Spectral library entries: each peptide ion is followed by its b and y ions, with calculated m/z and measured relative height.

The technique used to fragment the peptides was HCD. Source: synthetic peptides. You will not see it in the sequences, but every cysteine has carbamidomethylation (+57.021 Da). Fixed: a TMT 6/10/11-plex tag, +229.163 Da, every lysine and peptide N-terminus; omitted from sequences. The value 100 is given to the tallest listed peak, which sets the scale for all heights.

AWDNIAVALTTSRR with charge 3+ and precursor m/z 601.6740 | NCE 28
175.119	11	y1
601.354	100	y11++
716.357	6	b4
814.952	6	b13++

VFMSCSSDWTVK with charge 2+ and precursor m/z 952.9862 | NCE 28
329.239	81	b1
376.276	95	y1
475.344	31	y2
476.307	38	b2
576.392	31	y3
607.348	38	b3
694.380	21	b4
762.471	100	y4
788.870	5	y11++
854.410	12	b5
877.498	10	y5
941.442	12	b6
964.530	12	y6
1028.474	5	b7
1051.562	17	y7
1143.501	67	b8
1211.593	10	y8
1298.625	21	y9
1329.581	7	b9
1429.665	12	y10
1430.628	14	b10
1529.697	10	b11
1576.734	17	y11

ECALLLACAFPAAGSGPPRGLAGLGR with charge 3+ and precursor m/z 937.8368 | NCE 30
175.119	25	y1
359.213	38	b1
497.301	12	y10++
519.243	12	b2
590.281	25	b3
703.365	62	b4
717.402	50	y16++
790.936	25	y17++
816.449	88	b5
826.455	25	y18++
906.470	50	y19++
929.533	62	b6
941.989	100	y20++
998.531	88	y21++
1000.570	50	b7
1055.073	75	y22++
1111.615	38	y23++
1147.134	25	y24++
1160.600	12	b8
1227.149	75	y25++
1231.638	38	b9
1319.196	38	b25++
1378.706	38	b10

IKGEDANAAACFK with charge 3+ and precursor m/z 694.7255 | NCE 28
342.191	12	y3++
343.254	5	b1
350.760	5	b2++
376.276	24	y1
377.710	3	y4++
379.270	2	b3++
413.228	2	y5++
443.792	12	b4++
448.747	1	y6++
501.305	98	b5++
523.344	29	y2
536.824	14	b6++
593.845	58	b7++
629.364	86	b8++
664.882	100	b9++
683.375	40	y3
700.401	51	b10++
754.412	39	y4
780.416	12	b11++
825.449	19	y5
853.950	4	b12++
870.461	4	y12++
896.486	6	y6
1001.603	2	b5
1010.529	3	y7
1072.640	2	b6
1081.566	10	y8
1186.683	2	b7
1328.757	1	b9

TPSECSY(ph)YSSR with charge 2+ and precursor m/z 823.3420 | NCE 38
175.119	36	y1
262.151	15	y2
331.218	100	b1
349.183	11	y3
512.246	9	y4
515.303	7	b3
644.345	16	b4
658.237	7	y10++
755.276	3	y5
804.376	14	b5
842.308	10	y6
891.408	11	b6
1002.339	12	y7
1131.381	5	y8
1134.438	6	b7
1218.413	13	y9
1315.466	55	y10

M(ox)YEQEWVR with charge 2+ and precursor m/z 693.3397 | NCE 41
175.119	100	y1
274.187	12	y2
377.206	8	b1
460.267	43	y3
540.269	5	b2
589.309	9	y4
669.312	6	b3
717.368	32	y5
797.370	5	b4
846.410	13	y6
926.413	11	b5
1009.474	31	y7

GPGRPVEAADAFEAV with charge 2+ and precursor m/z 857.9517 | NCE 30
118.086	3	y1
189.123	6	y2
287.192	4	b1
318.166	1	y3
461.769	7	b7++
497.288	2	b8++
532.806	4	b9++
590.320	73	b10++
597.367	3	b4
625.838	25	b11++
699.372	34	b12++
763.894	100	b13++
799.412	53	b14++
922.531	1	b7
1064.605	1	b9
1179.632	5	b10
1250.669	5	b11
1397.737	3	b12
1428.712	2	y14
1526.780	2	b13

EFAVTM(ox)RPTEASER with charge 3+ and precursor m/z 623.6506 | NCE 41
175.119	100	y1
304.162	4	y2
359.213	38	b1
391.194	5	y3
395.190	10	y7++
462.231	32	y4
473.241	9	y8++
506.281	41	b2
577.318	83	b3
591.273	19	y5
676.387	44	b4
692.321	17	y6
777.434	17	b5
789.374	81	y7

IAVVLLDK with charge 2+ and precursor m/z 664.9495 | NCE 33
343.254	63	b1
376.276	100	y1
414.291	49	b2
491.303	27	y2
513.360	62	b3
604.387	36	y3
612.428	53	b4
717.471	46	y4
725.512	32	b5
816.539	41	y5
838.596	16	b6
915.608	21	y6
953.623	35	b7
986.645	47	y7

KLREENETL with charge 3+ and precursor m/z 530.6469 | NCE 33
132.102	44	y1
233.150	44	y2
294.218	4	b1++
350.760	2	b2++
428.810	2	b3++
557.853	10	b5++
614.874	21	b6++
679.396	100	b7++
729.919	58	b8++

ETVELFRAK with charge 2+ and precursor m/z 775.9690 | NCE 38
359.213	82	b1
376.276	100	y1
447.313	71	y2
460.260	54	b2
552.816	26	b7++
559.329	20	b3
596.866	44	y8++
688.371	98	b4
801.456	34	b5
863.566	36	y5
948.524	17	b6
992.609	28	y6
1091.677	30	y7
1104.625	16	b7
1192.725	84	y8